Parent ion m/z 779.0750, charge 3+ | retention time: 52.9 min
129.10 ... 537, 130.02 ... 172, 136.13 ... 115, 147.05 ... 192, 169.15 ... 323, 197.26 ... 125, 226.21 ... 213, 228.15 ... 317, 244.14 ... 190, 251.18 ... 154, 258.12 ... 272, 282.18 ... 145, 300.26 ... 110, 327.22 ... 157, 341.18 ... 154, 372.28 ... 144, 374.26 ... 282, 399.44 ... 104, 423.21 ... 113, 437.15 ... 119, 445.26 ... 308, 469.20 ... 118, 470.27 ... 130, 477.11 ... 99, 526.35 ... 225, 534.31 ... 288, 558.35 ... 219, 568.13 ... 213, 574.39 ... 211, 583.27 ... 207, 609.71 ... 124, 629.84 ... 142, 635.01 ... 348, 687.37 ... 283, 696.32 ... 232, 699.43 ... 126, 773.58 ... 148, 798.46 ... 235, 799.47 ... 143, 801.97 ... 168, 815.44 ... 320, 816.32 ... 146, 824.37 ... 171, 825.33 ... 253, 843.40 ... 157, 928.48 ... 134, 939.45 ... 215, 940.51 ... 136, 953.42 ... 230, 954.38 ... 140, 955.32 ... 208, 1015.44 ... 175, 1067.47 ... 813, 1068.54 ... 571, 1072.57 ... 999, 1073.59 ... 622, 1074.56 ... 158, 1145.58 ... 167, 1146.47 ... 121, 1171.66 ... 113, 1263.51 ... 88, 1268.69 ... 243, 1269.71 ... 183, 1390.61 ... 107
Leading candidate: KPPNQMQENPVGSLQELAVQK, 99%
Mods: none
Elemental formula: C100H167N29O33S
Error: +1.3 ppm
Explained intensity: 62%
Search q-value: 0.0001
Precursor neutral mass: 2334.203 Da
Order taken from the database: K1-P2, P3-N4, Q5-M6, V19-Q20
Matched peaks: 147.05 -> y1; 374.26 -> y3; 445.26 -> y4; 558.35 -> y5; 687.37 -> y6; 815.44 -> y7; 928.48 -> y8; 1015.44 -> y9; 1072.57 -> y10; 1171.66 -> y11; 1268.69 -> y12; 635.01 -> y12++; 226.21 -> b2; 437.15 -> b4; 696.32 -> b6; 824.37 -> b7; 953.42 -> b8; 477.11 -> b8++; 1067.47 -> b9; 534.31 -> b9++; 583.27 -> b10++; 1263.51 -> b11; 129.10 -> y1-H2O; 258.12 -> y2-NH3; 798.46 -> y7-NH3; 799.47 -> y7-NH3 13C; 816.32 -> y7 13C; 954.38 -> b8 13C; 1068.54 -> b9 13C; 1073.59 -> y10 13C; 1269.71 -> y12 13C

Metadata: Sample source (organism): Xenopus laevis. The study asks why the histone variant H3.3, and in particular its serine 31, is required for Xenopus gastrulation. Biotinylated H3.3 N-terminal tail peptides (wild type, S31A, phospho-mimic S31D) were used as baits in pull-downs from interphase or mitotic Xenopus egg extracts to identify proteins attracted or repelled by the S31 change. Sample conditions: material: egg extract; extract: biotinylated H3.3 N-terminal tail peptide pull-down, streptavidin beads. For digestion, trypsin was used. Acquisition: HCD on Orbitrap Fusion. The fragment scans are low resolution (about ±0.5 m/z).